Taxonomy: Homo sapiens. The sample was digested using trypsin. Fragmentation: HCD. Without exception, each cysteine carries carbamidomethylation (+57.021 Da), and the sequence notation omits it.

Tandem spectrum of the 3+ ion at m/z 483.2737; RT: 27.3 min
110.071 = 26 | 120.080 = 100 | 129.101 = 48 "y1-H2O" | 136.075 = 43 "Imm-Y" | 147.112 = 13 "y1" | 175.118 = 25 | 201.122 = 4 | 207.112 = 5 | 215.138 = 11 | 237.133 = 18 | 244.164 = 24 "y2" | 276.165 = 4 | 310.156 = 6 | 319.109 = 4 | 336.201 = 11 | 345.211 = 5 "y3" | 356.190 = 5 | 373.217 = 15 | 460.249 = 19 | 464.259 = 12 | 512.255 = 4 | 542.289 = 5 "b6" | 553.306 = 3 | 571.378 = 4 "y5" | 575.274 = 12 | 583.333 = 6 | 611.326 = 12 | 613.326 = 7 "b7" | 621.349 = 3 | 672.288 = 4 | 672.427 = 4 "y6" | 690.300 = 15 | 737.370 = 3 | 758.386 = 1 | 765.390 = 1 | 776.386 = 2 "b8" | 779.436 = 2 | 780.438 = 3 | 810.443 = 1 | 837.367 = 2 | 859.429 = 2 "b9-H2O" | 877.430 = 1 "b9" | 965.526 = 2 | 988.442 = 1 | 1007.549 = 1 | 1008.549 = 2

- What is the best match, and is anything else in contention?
  AGEKGVAYTLLTPK (0.99)

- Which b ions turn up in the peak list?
  b6, b7, b8 and b9.

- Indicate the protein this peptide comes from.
  ATP-dependent RNA helicase DDX42 (DDX42, Q86XP3), residues 592 to 605.

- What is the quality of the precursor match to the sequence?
  Expected m/z 483.2767; deviation -6.2 ppm.